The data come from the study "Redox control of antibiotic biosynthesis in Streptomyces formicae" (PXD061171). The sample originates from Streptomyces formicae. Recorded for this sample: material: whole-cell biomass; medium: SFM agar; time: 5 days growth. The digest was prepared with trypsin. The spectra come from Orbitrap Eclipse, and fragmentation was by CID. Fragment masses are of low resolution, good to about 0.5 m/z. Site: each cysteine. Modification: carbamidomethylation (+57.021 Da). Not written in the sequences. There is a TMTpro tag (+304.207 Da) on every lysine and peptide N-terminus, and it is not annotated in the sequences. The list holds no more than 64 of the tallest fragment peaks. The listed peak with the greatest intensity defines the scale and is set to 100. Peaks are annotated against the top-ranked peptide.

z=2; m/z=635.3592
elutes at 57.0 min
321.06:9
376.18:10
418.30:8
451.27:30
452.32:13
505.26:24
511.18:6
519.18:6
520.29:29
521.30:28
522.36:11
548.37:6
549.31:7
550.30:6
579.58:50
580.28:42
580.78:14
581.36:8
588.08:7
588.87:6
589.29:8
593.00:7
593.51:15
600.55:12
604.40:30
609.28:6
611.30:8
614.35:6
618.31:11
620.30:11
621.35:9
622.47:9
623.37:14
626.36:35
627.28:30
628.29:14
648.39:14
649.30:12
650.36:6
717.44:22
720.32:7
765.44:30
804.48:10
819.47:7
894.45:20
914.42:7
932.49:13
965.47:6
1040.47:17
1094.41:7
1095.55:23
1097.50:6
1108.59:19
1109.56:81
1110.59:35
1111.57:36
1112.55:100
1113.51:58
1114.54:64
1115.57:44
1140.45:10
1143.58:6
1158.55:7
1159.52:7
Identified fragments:
  765.44 y6
  894.45 y7 +E
  376.18 b1 +A
  505.26 b2 +E
  604.40 b3 +V
  717.44 b4 +L
  804.48 b5 +S
  932.49 b6 +Q
  1095.55 b7 +Y
  321.06 y2-17
  648.39 y5-18
  914.42 b6-18
  626.36 precursor-18(2+)
Putative peptide: AEVLSQYR
Estimated confidence: firm, 99%
Competing matches: none
PTMs: only the fixed ones; Formula: C50[13C]7H93N13[15N]2O17; Monoisotopic mass: 1268.7049 Da; Precursor mass error: -0.9 ppm; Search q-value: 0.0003